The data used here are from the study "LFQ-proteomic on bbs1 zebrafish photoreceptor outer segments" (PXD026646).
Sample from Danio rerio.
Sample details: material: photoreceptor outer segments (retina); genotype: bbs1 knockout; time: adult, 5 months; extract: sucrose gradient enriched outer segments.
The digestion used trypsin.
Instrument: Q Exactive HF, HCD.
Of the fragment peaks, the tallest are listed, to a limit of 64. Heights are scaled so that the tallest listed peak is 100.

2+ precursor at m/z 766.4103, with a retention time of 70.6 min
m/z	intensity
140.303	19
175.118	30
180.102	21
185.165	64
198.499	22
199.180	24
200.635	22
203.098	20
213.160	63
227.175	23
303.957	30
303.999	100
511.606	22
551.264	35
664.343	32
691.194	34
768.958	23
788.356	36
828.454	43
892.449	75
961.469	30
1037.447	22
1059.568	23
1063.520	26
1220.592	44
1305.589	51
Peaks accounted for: 175.118 -> y1 +R, 551.264 -> y4 +TQM(+15.99), 664.343 -> y5 +L, 892.449 -> y7 +EV, 1220.592 -> y10 +DNV, 213.160 -> b2 +LV, 828.454 -> y7-CH4SO, 185.165 -> a2
Candidate sequences: {"LVVDNVEVLTQM(+15.99)R": 0.99}
Mods: oxidation on M12
Molecular formula: C65H114N18O22S
Calculated monoisotopic mass: 1530.8076 Da
Explained intensity: 41%
From protein: Nck-associated protein 1 (nckap1, B0S6R1)
Position in protein: 869-881
Organism: Danio rerio
Residues whose order the peaks leave open: L1-V2, D4-V6, E7-V8, T10-M12